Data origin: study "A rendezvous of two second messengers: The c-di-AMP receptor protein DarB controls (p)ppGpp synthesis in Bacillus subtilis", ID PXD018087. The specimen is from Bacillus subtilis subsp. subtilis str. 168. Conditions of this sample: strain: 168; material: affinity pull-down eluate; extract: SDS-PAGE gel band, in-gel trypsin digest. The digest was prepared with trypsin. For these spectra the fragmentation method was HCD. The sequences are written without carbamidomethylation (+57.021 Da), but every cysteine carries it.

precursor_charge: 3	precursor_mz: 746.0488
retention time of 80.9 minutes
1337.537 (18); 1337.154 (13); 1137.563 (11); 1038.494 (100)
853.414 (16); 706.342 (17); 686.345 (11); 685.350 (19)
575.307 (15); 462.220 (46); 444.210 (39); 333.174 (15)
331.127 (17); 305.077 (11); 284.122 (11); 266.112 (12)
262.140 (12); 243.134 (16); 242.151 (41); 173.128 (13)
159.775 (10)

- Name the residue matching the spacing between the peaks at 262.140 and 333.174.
  The distance between the peaks is 71.034, which fits the residue mass of alanine (A), 71.037.

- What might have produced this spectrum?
  LQSDQLLEATVGQFMIEADK
Confidence in the match: very high, 99%

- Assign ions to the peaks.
  y2 262.140, y3 333.174, y4 462.220, y5 575.307, y6 706.342, y7 853.414, y9 1038.494, y10 1137.563, b2 242.151, b4 444.210, b6 685.350, int(LE) 243.134, int(QSD) 331.127

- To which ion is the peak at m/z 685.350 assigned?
  Peak m/z 685.350 -> b6: the first 6 residues (LQSDQL), charge 1+.

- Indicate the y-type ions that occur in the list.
  y2, y3, y4, y5, y6, y7, y9 and y10.

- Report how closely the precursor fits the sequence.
  With a calculated m/z of 746.0437, the error comes to +6.8 ppm.

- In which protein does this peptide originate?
  Cyclic di-AMP receptor B (darB, O31698), residues 4 to 23.